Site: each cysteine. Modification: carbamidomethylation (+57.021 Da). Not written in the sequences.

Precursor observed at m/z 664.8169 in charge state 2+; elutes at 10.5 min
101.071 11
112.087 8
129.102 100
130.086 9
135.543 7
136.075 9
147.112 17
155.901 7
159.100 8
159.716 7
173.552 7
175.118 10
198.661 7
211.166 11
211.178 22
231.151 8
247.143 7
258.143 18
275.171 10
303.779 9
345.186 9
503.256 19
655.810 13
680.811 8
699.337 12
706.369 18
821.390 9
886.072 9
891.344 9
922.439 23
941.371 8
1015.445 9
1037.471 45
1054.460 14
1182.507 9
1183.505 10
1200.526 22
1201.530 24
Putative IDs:
#1 KYDTDSSGSLQK - high
Mods: none; Elemental formula: C55H89N15O23; Explained intensity: 66%; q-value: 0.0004; From protein: Calcium-binding protein LPS1-alpha-like (LOC116299632, A0A6P8IDD9); Location: 314-325; Neutral mass: 1327.619 Da; Order taken from the database: S6-S9
Assigned peaks:
y1: 147.112
y2: 275.171
y7: 706.369
y8: 821.390
y9: 922.439
y10: 1037.471
y11: 1200.526
b9: 941.371
b10: 1054.460
b11: 1182.507
y1-18: 129.102
y1-17: 130.086
y2-17: 258.143
y11-17: 1183.505
parent-18^2: 655.810
Imm-Q: 101.071
Imm-Y: 136.075
y11 M+1: 1201.530

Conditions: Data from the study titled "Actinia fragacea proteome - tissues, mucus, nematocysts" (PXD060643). The sample was taken from Actinia fragacea. Recorded for this sample: extract: SDT buffer protein extract, trypsin digest. The proteins had been digested by trypsin. Acquisition details: instrument Q Exactive HF, fragmentation HCD.